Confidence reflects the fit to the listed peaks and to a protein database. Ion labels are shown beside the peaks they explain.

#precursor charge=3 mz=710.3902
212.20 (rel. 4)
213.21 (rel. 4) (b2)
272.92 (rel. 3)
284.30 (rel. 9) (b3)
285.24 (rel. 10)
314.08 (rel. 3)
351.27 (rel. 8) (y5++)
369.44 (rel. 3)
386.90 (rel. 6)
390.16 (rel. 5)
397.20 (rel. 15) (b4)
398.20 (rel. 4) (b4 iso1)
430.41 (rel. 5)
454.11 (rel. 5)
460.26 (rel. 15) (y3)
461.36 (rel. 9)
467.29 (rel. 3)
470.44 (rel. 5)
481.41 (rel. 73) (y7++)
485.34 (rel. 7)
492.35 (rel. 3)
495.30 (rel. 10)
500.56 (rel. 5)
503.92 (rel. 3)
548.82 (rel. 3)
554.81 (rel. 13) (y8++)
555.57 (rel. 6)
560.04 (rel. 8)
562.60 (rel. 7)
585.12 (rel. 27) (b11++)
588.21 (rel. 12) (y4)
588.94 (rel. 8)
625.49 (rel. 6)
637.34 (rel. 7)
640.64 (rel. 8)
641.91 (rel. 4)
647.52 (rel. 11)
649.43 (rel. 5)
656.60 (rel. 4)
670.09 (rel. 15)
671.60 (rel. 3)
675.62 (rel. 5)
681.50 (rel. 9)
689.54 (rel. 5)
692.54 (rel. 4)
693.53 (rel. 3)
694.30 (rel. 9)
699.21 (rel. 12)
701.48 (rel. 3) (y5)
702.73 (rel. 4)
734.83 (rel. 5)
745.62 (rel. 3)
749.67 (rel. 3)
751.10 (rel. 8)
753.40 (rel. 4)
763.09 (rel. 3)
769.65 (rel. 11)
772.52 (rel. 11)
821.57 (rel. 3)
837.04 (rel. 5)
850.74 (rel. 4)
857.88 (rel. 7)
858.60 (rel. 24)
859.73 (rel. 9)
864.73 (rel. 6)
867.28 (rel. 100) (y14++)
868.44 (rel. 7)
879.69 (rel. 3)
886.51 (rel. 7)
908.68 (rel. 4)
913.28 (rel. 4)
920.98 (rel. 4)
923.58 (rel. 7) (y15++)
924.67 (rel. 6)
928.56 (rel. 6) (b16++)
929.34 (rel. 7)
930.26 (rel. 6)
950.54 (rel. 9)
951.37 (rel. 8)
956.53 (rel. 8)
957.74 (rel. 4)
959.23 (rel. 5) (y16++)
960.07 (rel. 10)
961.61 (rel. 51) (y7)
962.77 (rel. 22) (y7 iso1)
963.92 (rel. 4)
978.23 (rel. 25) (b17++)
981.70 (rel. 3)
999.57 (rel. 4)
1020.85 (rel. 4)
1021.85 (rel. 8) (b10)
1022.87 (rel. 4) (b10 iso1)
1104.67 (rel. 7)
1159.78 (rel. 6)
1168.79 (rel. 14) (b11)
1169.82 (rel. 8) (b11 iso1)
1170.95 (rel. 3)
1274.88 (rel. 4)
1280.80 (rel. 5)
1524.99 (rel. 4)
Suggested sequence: VIALPVEQGNFPYLQWVR, firm, 99%
Modified residues: none; Molecular formula: C102H153N25O25; Precursor error: +0.9 ppm; Matched intensity: 48%; Backbone bonds with an ion: 10 of 17; Protein match: Protein CutA (CUTA, O60888); Protein positions: 148-165; Species: Homo sapiens; Measured neutral mass: 2128.149 Da

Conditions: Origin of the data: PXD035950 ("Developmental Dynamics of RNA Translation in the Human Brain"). Taxon: Homo sapiens. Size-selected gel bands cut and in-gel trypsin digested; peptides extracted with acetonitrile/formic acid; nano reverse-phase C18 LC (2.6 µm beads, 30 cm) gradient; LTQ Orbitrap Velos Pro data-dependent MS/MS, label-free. The sample: material: neurons. The digest was prepared with trypsin. Precursors were fragmented using CID; instrument: LTQ Orbitrap Velos. Fragment masses are of low resolution, good to about 0.5 m/z.